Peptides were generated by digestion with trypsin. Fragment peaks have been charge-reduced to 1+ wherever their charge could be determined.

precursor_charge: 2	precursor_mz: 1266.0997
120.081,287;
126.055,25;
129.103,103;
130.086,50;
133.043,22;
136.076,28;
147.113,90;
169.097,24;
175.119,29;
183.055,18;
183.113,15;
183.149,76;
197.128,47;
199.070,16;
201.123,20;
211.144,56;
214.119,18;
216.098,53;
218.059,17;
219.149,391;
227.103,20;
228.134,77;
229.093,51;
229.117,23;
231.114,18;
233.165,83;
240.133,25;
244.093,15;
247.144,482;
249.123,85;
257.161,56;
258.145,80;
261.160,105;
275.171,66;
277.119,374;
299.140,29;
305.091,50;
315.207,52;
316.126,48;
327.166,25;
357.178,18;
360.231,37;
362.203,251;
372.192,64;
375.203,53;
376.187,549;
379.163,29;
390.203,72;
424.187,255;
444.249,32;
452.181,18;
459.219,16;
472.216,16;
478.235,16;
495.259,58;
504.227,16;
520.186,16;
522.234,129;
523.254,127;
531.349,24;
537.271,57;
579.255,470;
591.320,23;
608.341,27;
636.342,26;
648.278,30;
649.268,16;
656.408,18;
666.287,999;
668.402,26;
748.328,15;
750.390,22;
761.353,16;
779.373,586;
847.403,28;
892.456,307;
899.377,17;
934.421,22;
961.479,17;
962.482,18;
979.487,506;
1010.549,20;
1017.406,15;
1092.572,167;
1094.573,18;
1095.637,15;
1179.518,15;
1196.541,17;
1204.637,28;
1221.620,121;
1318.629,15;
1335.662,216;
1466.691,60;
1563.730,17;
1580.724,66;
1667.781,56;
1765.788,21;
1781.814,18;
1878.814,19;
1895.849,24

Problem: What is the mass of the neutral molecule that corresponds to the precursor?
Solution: 2530.185 Da, calculated as (m/z − 1.00728) × 2.

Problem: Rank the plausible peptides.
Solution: VFEFLNNSNMNELSLLSGC[Carbamidomethyl]SQK (confidence 99%)

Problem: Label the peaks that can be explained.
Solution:
y1	147.113
y2	275.171
y3	362.203
y4	522.234
y5	579.255
y6	666.287
y7	779.373
y8	892.456
y9	979.487
y10	1092.572
y11	1221.620
y12	1335.662
y13	1466.691
y14	1580.724
y15	1667.781
y16	1781.814
y17	1895.849
b2	247.144
b3	376.187
b4	523.254
b5	636.342
b6	750.390
b10	1196.541
y1-H2O	129.103
y1-NH3	130.086
y2-H2O	257.161
y2-NH3	258.145
y4-H2O	504.227
y6-H2O	648.278
y6-NH3	649.268
y7-H2O	761.353
y9-H2O	961.479
y12-NH3	1318.629
y14-NH3	1563.730
y17-NH3	1878.814
b7-NH3	847.403
b8-NH3	934.421
b10-NH3	1179.518
a2	219.149
a4	495.259
a5	608.341
LS-H2O internal	183.113
LS internal	201.123
SQ internal	216.098
GC[Carbamidomethyl] internal	218.059
LN internal	228.134
NN internal	229.093
FL-CO internal	233.165
NE internal	244.093
FE-CO internal	249.123
FL internal	261.160
FE internal	277.119
SGC[Carbamidomethyl] internal	305.091
NNS internal	316.126
NEL internal	357.178
EFL-H2O internal	372.192
FLN internal	375.203
EFL internal	390.203
FEF internal	424.187
FEFL internal	537.271
immonium F	120.081
immonium C(cam)	133.043
y9-H2O iso1	962.482

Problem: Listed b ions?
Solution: b2, b3, b4, b5, b6 and b10.